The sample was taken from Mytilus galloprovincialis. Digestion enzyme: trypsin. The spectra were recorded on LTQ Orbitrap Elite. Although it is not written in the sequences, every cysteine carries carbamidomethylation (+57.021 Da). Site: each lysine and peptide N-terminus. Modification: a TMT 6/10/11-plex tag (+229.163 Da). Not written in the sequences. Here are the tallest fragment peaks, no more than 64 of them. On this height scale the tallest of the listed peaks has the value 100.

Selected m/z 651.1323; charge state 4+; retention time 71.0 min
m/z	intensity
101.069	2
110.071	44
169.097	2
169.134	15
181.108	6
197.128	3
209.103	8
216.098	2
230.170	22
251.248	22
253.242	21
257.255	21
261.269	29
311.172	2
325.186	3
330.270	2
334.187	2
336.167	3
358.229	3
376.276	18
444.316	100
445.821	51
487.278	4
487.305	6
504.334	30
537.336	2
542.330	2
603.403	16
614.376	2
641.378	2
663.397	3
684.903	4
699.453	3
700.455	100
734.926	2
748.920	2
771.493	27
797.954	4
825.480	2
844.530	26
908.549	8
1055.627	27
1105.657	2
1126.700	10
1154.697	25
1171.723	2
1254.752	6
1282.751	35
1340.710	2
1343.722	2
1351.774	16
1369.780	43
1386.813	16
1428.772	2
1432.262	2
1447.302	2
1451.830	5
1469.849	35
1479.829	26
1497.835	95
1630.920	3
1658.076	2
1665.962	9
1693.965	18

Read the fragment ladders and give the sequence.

Charge 4+ and m/z 651.1323 put the neutral mass of the precursor at 2600.500 Da.

y ladder from the C-terminus, baseline water + proton = 19.018:
y1 376.276: +357.258 = K(+229.16)
y2 504.334: +128.058 = Q
y3 603.403: +99.069 = V
y4 700.455: +97.052 = P
y5 771.493: +71.038 = A
y6 908.549: +137.056 = H
MH+ minus the last y ion: 1692.96 = a gap of unknown composition

b series, read from the N-terminus, beginning at a proton (1.007):
b1 358.229: +357.222 = Q with the terminal +229.16
b3 844.530: +486.301 = a gap that could be E + K(+229.16)
b5 1055.627: +211.097 = a gap that could be N + P
b6 1154.697: +99.070 = V
b7 1282.751: +128.054 = Q
b8 1369.780: +87.029 = S
b9 1497.835: +128.055 = Q
b11 1693.965: +196.130 = a gap that could be P + V

Combined: Q[486.301][211.097]VQSQ[196.130]HAPVQK. These steps give only the mass of each gap.

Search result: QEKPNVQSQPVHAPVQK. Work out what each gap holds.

- EK[TMT6plex]: calculated 486.300, observed 486.301
- PN: calculated 211.096, observed 211.097
- PV: calculated 196.121, observed 196.130
The peptide's calculated mass is 2600.501 Da.

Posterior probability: 99%
Peak identities: y(4) 700.455, b(9) 1497.835, imm. H 110.071, b(8) 1369.780, b(7) 1282.751, a(9) 1469.849, y(2) 504.334, b(5) 1055.627, y(5) 771.493, b(3) 844.530, b(9)-H2O 1479.829, b(6) 1154.697, tag ion 230.170, b(11) 1693.965, y(1) 376.276, b(8)-H2O 1351.774, y(3) 603.403, internal PV-CO 169.134, a(6) 1126.700, a(11) 1665.962, y(6) 908.549, internal HA 209.103, internal HA-CO 181.108, a(7) 1254.752, y(2)-NH3 487.305, b(10) 2+ 797.954, b(1) 358.229, internal PV 197.128, internal QPV 325.186, internal PVH 334.187, internal QS 216.098, internal PNV 311.172, internal AP 169.097